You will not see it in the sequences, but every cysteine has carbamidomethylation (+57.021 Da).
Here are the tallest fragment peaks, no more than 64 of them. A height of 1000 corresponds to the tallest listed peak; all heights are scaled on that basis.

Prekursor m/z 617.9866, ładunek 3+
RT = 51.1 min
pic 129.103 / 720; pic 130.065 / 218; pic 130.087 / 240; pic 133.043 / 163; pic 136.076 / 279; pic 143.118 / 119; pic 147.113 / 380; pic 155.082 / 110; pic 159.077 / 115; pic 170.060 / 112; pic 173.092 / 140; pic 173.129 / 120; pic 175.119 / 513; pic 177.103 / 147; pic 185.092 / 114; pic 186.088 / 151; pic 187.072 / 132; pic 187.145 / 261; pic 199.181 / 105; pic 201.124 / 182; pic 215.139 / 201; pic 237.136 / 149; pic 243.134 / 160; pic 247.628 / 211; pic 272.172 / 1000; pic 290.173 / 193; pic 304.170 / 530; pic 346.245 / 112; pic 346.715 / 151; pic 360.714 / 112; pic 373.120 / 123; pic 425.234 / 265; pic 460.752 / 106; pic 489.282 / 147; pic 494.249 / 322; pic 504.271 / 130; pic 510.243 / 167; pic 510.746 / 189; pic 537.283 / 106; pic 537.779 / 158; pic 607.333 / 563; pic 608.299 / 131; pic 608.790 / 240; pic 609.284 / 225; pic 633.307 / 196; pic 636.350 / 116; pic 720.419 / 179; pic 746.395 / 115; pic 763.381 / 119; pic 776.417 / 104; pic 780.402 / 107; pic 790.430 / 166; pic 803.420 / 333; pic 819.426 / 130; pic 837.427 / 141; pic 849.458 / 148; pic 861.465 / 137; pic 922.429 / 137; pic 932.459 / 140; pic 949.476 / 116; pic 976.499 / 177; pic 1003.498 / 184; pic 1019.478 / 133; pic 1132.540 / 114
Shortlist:
#1 RAHELIEAEGIEDIEK	high
Theoretical neutral mass: 1850.9374 Da; Intensity explained: 38%; Bonds covered: 10 of 15; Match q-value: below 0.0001; Protein match: SAFB-like transcription modulator (SLTM, Q9NWH9); Position in protein: 150-165; Residues whose order the peaks leave open: R1-E4, D13-E15
Matched peaks:
| m/z | ion |
|---|---|
| 129.10 | y1-H2O |
| 130.09 | y1-NH3 |
| 147.11 | y1 |
| 247.63 | b4++ |
| 304.17 | b5++ |
| 360.71 | b6++ |
| 425.23 | b7++ |
| 460.75 | b8++ |
| 494.25 | b4 |
| 504.27 | y4 |
| 607.33 | b5 |
| 633.31 | y5 |
| 720.42 | b6 |
| 746.40 | y6 |
| 803.42 | y7 |
| 849.46 | b7 |
| 932.46 | y8 |
| 1003.50 | y9 |
| 1132.54 | y10 |

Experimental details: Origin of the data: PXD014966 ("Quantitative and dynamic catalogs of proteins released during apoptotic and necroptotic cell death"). The biological material was derived from Homo sapiens. Sample details: treatment: vehicle (DMSO); time: 7 h; method: label-free. The proteins had been digested by trypsin. Fragmentation = HCD.